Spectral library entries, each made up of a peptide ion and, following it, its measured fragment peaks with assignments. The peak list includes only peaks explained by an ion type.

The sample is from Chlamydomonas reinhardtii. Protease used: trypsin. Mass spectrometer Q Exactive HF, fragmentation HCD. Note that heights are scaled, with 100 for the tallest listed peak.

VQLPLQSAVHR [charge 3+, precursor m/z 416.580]
101.071 30 immonium Q
110.072 29 immonium H
158.093 22 y1-17
175.119 100 y1
211.107 24 b2-17
228.134 64 b2
312.177 21 y2
339.201 13 int QLP
341.218 20 b3
411.244 16 y3
454.258 18 y8^2
482.281 15 y4
569.314 47 y5
697.374 38 y6
810.446 28 y7
907.511 17 y8
Probability: 0.99

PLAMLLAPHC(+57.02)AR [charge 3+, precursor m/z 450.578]
104.053 31 immonium M
110.072 22 immonium H
175.119 36 y1
183.149 96 a2
211.144 32 b2
272.126 35 y4^2
282.183 24 b3
316.171 38 int LAM
320.653 26 y5^2
413.220 12 b4
543.245 17 y4
640.298 100 y5
711.337 46 y6
824.415 34 y7
937.510 13 y8
Probability: 0.99